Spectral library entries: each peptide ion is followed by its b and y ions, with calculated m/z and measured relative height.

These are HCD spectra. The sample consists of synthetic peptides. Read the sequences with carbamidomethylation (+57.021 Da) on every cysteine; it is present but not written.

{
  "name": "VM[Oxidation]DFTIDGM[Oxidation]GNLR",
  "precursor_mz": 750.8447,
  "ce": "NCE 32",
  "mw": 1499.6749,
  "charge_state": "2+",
  "MZ": [1254.58,1139.55,992.48,891.44,778.35,663.32,509.21,459.27,362.14,288.20,247.11,175.12],
  "intensity": [73,35,80,68,100,64,13,22,90,10,65,18],
  "label": ["y11","y10","y9","y8","y7","y6","b4","y4","b3","y2","b2","y1"]
}

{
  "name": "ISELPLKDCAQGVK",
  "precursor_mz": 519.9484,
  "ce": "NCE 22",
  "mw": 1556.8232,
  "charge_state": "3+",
  "MZ": [1115.59,1018.53,905.45,777.36,722.88,679.36,662.33,614.84,558.30,540.30,509.77,502.30,453.23,448.76,443.25,431.26,330.17,303.20,201.12,147.11],
  "intensity": [1,1,1,2,100,50,1,16,44,1,1,1,1,1,3,1,5,1,10,1],
  "label": ["y10","y9","y8","y7","y13 2+","y12 2+","y6","y11 2+","y10 2+","b5","y9 2+","y5","y8 2+","b8 2+","b4","y4","b3","y3","b2","y1"]
}

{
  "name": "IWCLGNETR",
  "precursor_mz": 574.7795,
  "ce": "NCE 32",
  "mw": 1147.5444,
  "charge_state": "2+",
  "MZ": [1035.47,849.39,689.36,576.27,519.25,518.24,460.20,425.20,405.21,300.17,276.17,175.12],
  "intensity": [11,100,38,50,5,6,13,4,7,31,13,6],
  "label": ["y8","y7","y6","y5","y4","y8 2+","b3","y7 2+","y3","b2","y2","y1"]
}

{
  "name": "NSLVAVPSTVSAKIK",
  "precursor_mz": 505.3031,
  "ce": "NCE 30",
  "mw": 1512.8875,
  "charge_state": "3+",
  "MZ": [1100.67,1029.63,930.56,833.51,746.48,656.91,645.43,600.37,584.34,550.84,546.36,515.32,485.27,465.78,459.33,417.26,414.23,388.29,373.74,323.22,315.17,273.68,260.20,202.08,147.11],
  "intensity": [5,3,67,12,12,1,9,8,4,5,23,15,6,100,4,1,4,2,2,2,23,1,3,19,13],
  "label": ["y11","y10","y9","y8","y7","y13 2+","y6","y12 2+","b6","y11 2+","y5","y10 2+","b5","y9 2+","y4","y8 2+","b4","y3","y7 2+","y6 2+","b3","y5 2+","y2","b2","y1"]
}

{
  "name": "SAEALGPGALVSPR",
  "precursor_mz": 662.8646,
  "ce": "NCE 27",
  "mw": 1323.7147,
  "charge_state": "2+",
  "MZ": [1166.65,1053.56,1037.61,966.57,867.46,853.49,796.47,754.37,699.41,683.34,642.39,626.31,583.83,571.36,529.26,519.31,483.79,472.24,458.27,427.25,398.74,359.20,359.16,288.12,272.17,175.12,159.08],
  "intensity": [1,1,7,22,2,100,62,3,3,1,2,1,2,8,11,3,3,16,5,4,6,14,34,17,5,1,11],
  "label": ["y12","b12","y11","y10","b10","y9","y8","b9","y7","b8","y6","b7","y12 2+","y5","b6","y11 2+","y10 2+","b5","y4","y9 2+","y8 2+","y3","b4","b3","y2","y1","b2"]
}

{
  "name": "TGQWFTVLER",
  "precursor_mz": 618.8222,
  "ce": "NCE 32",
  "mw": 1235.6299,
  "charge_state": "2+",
  "MZ": [1135.59,1078.57,1062.53,950.51,933.48,764.43,620.28,617.36,539.79,516.31,473.21,417.25,382.72,304.16,287.14,175.12,159.08],
  "intensity": [5,5,2,94,2,100,4,69,2,20,14,20,1,9,41,19,18],
  "label": ["y9","y8","b9","y7","b8","y6","b5","y5","y8 2+","y4","b4","y3","y6 2+","y2","b3","y1","b2"]
}

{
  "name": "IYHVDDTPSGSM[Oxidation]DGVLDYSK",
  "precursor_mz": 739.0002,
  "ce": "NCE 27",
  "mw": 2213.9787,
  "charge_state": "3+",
  "MZ": [1371.61,1274.56,1187.52,1172.52,1130.50,1085.49,1043.47,1028.47,969.92,941.44,909.90,901.39,896.44,852.38,844.38,795.84,781.41,746.31,743.34,736.83,724.39,717.80,686.31,660.28,628.31,625.32,594.27,586.76,565.76,543.25,522.24,514.74,513.28,512.24,471.22,422.70,414.21,397.21,277.15,234.14,199.11,147.11],
  "intensity": [2,17,18,12,10,18,21,19,3,3,2,3,79,2,100,11,60,14,25,3,15,5,77,3,8,80,8,12,16,5,21,8,13,56,9,6,28,40,4,39,2,14],
  "label": ["y13","y12","y11","b11","y10","b10","y9","b9","y18 2+","b8","b17 2+","y17 2+","y8","b16 2+","b7","b15 2+","y7","b14 2+","b6","y14 2+","y6","b13 2+","y13 2+","b12 2+","b5","y5","y11 2+","b11 2+","y10 2+","b10 2+","y9 2+","b9 2+","b4","y4","b8 2+","b7 2+","b3","y3","b2","y2","y3 2+","y1"]
}

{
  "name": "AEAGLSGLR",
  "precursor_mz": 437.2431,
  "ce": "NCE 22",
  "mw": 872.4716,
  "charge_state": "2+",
  "MZ": [802.44,699.37,673.40,602.36,586.28,545.34,529.26,442.23,432.26,401.72,345.22,337.20,329.15,301.68,288.20,273.17,272.12,201.09,175.12],
  "intensity": [2,1,100,39,1,10,2,6,44,5,12,11,6,1,1,2,19,97,2],
  "label": ["y8","b8","y7","y6","b7","y5","b6","b5","y4","y8 2+","y3","y7 2+","b4","y6 2+","y2","y5 2+","b3","b2","y1"]
}

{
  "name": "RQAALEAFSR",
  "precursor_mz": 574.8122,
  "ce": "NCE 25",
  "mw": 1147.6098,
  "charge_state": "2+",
  "MZ": [992.52,974.51,887.47,864.46,793.42,740.40,669.37,609.30,540.33,480.26,444.24,285.17,175.12],
  "intensity": [77,42,28,19,8,37,100,8,9,99,8,7,42],
  "label": ["y9","b9","b8","y8","y7","b7","b6","y5","b5","y4","b8 2+","b2","y1"]
}